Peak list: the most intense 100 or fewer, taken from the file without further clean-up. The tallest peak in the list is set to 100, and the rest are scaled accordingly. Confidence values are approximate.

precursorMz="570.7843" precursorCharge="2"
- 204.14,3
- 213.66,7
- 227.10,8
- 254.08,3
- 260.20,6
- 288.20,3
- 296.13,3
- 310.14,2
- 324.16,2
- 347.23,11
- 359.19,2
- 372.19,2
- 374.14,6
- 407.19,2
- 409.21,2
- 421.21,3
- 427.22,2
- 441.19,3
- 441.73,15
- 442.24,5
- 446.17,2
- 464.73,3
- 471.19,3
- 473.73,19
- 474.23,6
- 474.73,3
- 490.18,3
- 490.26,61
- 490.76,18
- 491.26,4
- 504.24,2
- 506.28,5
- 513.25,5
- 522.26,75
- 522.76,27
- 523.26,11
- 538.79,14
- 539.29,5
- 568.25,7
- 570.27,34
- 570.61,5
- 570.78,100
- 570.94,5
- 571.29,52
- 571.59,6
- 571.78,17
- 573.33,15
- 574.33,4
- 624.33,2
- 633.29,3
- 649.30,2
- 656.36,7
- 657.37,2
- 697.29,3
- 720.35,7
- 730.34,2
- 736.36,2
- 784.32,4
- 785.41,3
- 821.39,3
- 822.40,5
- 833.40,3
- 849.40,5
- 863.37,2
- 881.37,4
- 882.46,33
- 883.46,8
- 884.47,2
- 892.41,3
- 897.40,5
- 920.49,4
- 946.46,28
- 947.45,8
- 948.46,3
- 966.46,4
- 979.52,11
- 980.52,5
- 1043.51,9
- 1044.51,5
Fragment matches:
y2	260.20
y3	347.23
int PEM[Oxidation]	374.14
b4	421.21
int PESL	427.22
y8-H2O²⁺	464.73
int PPEM[Oxidation]	471.19
y8²⁺	473.73
y8²⁺+i	474.23
y8²⁺+2i	474.73
y9-CH4SO²⁺	490.26
y9-CH4SO²⁺+i	490.76
y9-CH4SO²⁺+2i	491.26
y9-H2O²⁺	513.25
y9²⁺	522.26
y9²⁺+i	522.76
y9²⁺+2i	523.26
precursor-CH4SO²⁺	538.79
precursor-CH4SO²⁺+i	539.29
b5	568.25
y5	573.33
y5+i	574.33
y6-CH4SO	656.36
int PPEM[Oxidation]PE	697.29
y6	720.35
b7-CH4SO	730.34
y7-CH4SO	785.41
y7	849.40
b8-H2O	863.37
b8	881.37
y8-CH4SO	882.46
y8-CH4SO+i	883.46
y8-CH4SO+2i	884.47
y8	946.46
y9-CH4SO	979.52
y9-CH4SO+i	980.52
y9	1043.51
y9+i	1044.51
What it could be:
1. PPPEM[Oxidation]PESLK: 99%
Modifications: oxidation on M5
Molecular formula: C50H81N11O17S
Calculated mass: 1139.5533 Da
Mass error: +0.7 ppm
Protein match: Solute carrier family 25 member 3 (Slc25a3, P16036)
Organism: Rattus norvegicus
Neutral mass: 1139.554 Da
Order taken from the database: P6-E7, L9-K10

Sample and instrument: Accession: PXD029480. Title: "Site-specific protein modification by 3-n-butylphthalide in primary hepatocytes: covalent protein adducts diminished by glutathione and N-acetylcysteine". Taxonomy: Rattus norvegicus. Digest: trypsin. MS instrument: Q Exactive HF-X.